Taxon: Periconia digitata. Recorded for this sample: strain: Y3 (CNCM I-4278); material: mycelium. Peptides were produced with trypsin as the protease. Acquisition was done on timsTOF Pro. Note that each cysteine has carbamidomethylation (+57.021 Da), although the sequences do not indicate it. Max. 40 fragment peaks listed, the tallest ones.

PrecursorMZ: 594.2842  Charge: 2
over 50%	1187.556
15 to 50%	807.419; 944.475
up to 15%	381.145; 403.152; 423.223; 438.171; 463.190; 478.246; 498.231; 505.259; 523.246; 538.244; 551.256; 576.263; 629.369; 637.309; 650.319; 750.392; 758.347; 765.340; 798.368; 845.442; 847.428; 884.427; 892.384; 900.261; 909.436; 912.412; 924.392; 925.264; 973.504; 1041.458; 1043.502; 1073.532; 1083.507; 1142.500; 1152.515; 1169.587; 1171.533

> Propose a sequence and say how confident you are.
NEHGLVDFEK (0.99)

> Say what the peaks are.
  381.15 b3
  423.22 y3
  438.17 b4
  538.24 y4
  551.26 b5
  637.31 y5
  650.32 b6
  750.39 y6
  765.34 b7
  807.42 y7
  912.41 b8
  944.48 y8
  1041.46 b9
  1073.53 y9
  1187.56 precursor